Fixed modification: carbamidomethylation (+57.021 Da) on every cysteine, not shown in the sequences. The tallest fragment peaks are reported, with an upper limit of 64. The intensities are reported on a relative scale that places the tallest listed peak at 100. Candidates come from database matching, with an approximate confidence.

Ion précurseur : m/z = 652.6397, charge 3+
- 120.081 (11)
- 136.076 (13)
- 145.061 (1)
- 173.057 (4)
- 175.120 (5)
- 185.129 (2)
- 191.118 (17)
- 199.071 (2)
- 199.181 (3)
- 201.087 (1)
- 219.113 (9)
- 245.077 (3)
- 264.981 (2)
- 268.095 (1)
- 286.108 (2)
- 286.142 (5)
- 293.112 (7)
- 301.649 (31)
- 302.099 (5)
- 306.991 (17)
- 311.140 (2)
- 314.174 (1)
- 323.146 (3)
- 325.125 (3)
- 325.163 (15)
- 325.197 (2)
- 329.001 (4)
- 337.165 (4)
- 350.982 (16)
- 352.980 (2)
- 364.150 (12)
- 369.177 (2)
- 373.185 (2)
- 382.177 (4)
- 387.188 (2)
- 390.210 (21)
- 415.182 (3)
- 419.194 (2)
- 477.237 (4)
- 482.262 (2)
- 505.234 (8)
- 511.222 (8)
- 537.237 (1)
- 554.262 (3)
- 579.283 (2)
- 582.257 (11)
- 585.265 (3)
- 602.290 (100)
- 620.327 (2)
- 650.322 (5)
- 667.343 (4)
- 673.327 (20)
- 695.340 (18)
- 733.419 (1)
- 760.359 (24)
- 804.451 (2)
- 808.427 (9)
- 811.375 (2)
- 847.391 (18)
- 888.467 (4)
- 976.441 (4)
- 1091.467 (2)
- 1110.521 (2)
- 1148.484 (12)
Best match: AFYEALIGDESSAPDSQR
Confidence: 99%
PTMs: none | Theoretical neutral mass: 1954.8908 Da | Bonds covered: 15 of 17 | Taxon: Homo sapiens | Measured neutral mass: 1954.897 Da | Order not shown by the fragments: A1-F2, S16-Q17
Ion assignments: 175.12 -> y1 +R | 390.21 -> y3 +SQ | 505.23 -> y4 +D | 602.29 -> y5 +P | 301.65 -> y5^2+ | 673.33 -> y6 +A | 337.17 -> y6^2+ | 760.36 -> y7 +S | 847.39 -> y8 +S | 976.44 -> y9 +E | 1091.47 -> y10 +D | 1148.48 -> y11 +G | 219.11 -> b2 +AF | 382.18 -> b3 +Y | 511.22 -> b4 +E | 582.26 -> b5 +A | 695.34 -> b6 +L | 808.43 -> b7 +I | 373.19 -> y3-NH3 | 585.27 -> y5-NH3 | 191.12 -> a2 | 554.26 -> a5 | 667.34 -> a6 | 145.06 -> int GD-CO | 173.06 -> int GD | 185.13 -> int AL | 201.09 -> int EA | 245.08 -> int DE | 286.14 -> int IGD | 293.11 -> int YE | 302.10 -> int GDE | 311.14 -> int FY | 314.17 -> int EAL | 364.15 -> int YEA | 415.18 -> int IGDE | 477.24 -> int YEAL | 120.08 -> imm F | 136.08 -> imm Y

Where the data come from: Sample from Homo sapiens. The digest was prepared with trypsin. Fragmentation was done with HCD.